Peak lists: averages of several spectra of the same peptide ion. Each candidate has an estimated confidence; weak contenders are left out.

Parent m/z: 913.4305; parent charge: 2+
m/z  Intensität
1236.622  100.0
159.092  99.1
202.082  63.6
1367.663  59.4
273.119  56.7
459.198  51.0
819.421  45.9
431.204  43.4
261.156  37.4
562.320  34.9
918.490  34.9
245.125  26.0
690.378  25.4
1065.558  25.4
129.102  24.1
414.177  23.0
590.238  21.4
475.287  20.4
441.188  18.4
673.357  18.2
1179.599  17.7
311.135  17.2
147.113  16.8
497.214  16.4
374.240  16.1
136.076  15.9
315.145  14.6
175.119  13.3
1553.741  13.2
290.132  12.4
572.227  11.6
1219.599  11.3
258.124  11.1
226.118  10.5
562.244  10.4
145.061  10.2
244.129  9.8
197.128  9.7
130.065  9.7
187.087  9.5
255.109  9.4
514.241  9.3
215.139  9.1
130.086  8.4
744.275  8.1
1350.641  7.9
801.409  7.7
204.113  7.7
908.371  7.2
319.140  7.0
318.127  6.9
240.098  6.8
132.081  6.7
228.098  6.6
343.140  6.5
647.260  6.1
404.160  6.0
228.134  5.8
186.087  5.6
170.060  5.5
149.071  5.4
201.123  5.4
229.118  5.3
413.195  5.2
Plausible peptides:
  SGGAWMGNFVEQSTLNK (99%)
Mods: none; Molecular formula: C79H120N22O26S; Calculated mass: 1824.8465 Da; Matched intensity: 86%; Backbone bonds with an ion: 15 of 16; Species: Escherichia coli
Interpreted peaks: y1 +K (147.113), y2 +N (261.156), y3 +L (374.240), y4 +T (475.287), y5 +S (562.320), y6 +Q (690.378), y7 +E (819.421), y8 +V (918.490), y9 +F (1065.558), y10 +N (1179.599), y11 +G (1236.622), y12 +M (1367.663), y13 +W (1553.741), b2 +SG (145.061), b3 +G (202.082), b4 +A (273.119), b5 +W (459.198), b6 +M (590.238), b7 +G (647.260), b9 +NF (908.371), y1-H2O (129.102), y1-NH3 (130.086), y2-NH3 (244.129), y6-NH3 (673.357), y7-H2O (801.409), y11-NH3 (1219.599), y12-NH3 (1350.641), b4-H2O (255.109), b5-H2O (441.188), b6-H2O (572.227), b8-NH3 (744.275), a4 (245.125), a5 (431.204), a6 (562.244), int(GGA) (186.087), int(TL-H2O) (197.128), int(VE-CO) (201.123), int(TL) (215.139), int(LN) (228.134), int(VE) (229.118), int(AW) (258.124), int(WM-CO) (290.132), int(GAW) (315.145), int(WM) (318.127), int(GNF) (319.140), imm. W (159.092)

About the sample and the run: Sample source (organism): Escherichia coli. Dissociation method: HCD.